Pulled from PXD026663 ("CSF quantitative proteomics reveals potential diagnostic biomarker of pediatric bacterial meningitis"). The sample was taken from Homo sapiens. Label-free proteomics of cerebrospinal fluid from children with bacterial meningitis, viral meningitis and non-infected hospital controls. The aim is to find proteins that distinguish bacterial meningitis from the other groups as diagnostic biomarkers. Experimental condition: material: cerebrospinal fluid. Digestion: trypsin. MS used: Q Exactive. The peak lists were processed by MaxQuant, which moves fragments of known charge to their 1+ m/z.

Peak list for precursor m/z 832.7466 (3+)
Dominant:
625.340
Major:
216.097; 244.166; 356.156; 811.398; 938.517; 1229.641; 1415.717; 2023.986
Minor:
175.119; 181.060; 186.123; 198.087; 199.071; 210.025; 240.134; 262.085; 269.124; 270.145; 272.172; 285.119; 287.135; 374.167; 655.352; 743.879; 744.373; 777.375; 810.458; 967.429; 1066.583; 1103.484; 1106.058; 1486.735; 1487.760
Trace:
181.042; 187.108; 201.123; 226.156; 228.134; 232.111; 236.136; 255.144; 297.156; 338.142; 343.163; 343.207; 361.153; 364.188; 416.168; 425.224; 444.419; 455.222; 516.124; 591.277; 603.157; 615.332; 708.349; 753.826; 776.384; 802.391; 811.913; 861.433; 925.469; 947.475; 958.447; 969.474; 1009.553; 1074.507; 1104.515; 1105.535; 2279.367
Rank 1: ASQSVSSSYLAWYQQK(+57.02)PGQAPR - fairly high, 90%
Mods: carbamidomethylation on K16
Chemical formula: C110H166N32O35
Explained intensity: 62%
Bond coverage: 15 of 21
Source protein: Immunoglobulin kappa variable 3-20 (IGKV3-20, P01619)
Observed mass: 2495.218 Da
Residues the ladder does not order: A1-Q3, S8-L10, P17-G18
Identified fragments: y1 175.119; internal-SV 187.108; internal-SQ-H2O 198.087; internal-SQ 216.097; y4²⁺ 236.136; y2-NH3 255.144; b3-H2O 269.124; y2 272.172; b3 287.135; internal-QAP 297.156; y3 343.207; b4-H2O 356.156; internal-SYL 364.188; b4 374.167; b5-H2O 455.222; y10²⁺ 615.332; y6 625.340; y11²⁺ 708.349; y12²⁺ 743.879; y7 810.458; y15²⁺ 925.469; y8 938.517; y9 1066.583; b20-NH3²⁺ 1104.515; y19²⁺ 1105.535; y10 1229.641; y11 1415.717; y12 1486.735; y17 2023.986